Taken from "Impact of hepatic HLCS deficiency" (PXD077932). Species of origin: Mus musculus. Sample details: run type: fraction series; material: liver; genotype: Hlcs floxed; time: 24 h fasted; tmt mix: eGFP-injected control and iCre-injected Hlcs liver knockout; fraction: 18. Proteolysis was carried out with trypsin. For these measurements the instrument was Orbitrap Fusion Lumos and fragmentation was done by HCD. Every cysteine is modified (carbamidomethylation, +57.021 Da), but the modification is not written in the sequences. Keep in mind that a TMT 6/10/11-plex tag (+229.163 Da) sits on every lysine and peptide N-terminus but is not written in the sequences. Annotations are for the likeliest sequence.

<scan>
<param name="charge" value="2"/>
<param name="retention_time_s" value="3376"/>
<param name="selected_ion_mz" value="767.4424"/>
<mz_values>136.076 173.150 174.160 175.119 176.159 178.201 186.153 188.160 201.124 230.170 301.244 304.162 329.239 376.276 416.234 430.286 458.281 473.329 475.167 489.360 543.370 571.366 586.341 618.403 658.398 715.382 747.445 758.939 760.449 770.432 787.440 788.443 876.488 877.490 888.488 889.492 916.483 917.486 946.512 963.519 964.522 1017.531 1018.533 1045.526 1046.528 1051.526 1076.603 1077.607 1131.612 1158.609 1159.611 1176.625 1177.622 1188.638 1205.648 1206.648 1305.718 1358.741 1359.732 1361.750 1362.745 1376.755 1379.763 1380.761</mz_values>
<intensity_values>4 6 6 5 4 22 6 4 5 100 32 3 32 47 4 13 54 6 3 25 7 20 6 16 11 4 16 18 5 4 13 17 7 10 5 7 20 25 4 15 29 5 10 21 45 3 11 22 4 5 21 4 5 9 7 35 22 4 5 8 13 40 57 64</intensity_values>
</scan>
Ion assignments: 376.276: y1; 489.360: y2; 618.403: y3; 747.445: y4; 876.488: y5; 963.519: y6; 1076.603: y7; 1205.648: y8; 329.239: b1; 458.281: b2; 571.366: b3; 658.398: b4; 787.440: b5; 916.483: b6; 1045.526: b7; 1158.609: b8; 301.244: a1; 430.286: a2; 543.370: a3; 888.488: a6; 1017.531: a7; 475.167: int SEEE; 230.170: cleaved tag
Interpretation: VELSEEELK
Reliability: 99%
Other possibilities: nothing close
PTMs: only the fixed ones; Calculated monoisotopic mass: 1532.8703 Da; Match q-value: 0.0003; Source protein: X-ray repair cross-complementing protein 6 (Xrcc6, P23475); Residues: 555-563; Protein's organism: Mus musculus